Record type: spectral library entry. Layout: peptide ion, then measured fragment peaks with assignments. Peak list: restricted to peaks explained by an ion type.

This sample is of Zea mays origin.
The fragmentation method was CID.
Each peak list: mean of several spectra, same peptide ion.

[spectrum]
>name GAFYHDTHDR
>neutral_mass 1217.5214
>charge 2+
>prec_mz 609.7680
mz;Int.;Ion
253.092;7;int(HD)
301.121;8;int(YH)
390.663;23;y6(2+)
409.192;3;y3-H2O
427.194;5;y3
472.198;14;y7(2+)
528.246;39;y4
545.735;22;y8(2+)
548.254;3;a5
572.732;5;y9-NH3(2+)
576.249;3;b5
581.244;6;y9(2+)
600.761;6;precursor-H2O(2+)
601.254;17;precursor-NH3(2+)
626.246;7;y5-NH3
643.269;72;y5
673.262;4;b6-H2O
691.271;14;b6
774.302;5;b7-H2O
780.331;100;y6
792.322;8;b7
793.335;4;b7 13C
926.374;8;y7-NH3
943.391;36;y7
1044.410;10;b9
1090.465;11;y8
Confidence: near certain

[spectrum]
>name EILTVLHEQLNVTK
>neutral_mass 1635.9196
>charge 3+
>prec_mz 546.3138
mz;Int.;Ion
215.137;35;a2
230.141;11;y2-H2O
248.157;19;y2
338.198;12;b3-H2O
371.188;17;int(EQL)
461.271;28;y4
484.757;50;y8(2+)
590.829;50;y10(2+)
641.356;95;y11(2+)
697.895;76;y12(2+)
702.406;16;y6
813.418;23;y7-H2O
831.441;67;y7
968.501;100;y8
1035.574;18;a9
1063.558;9;b9
1081.592;19;y9
Confidence: near certain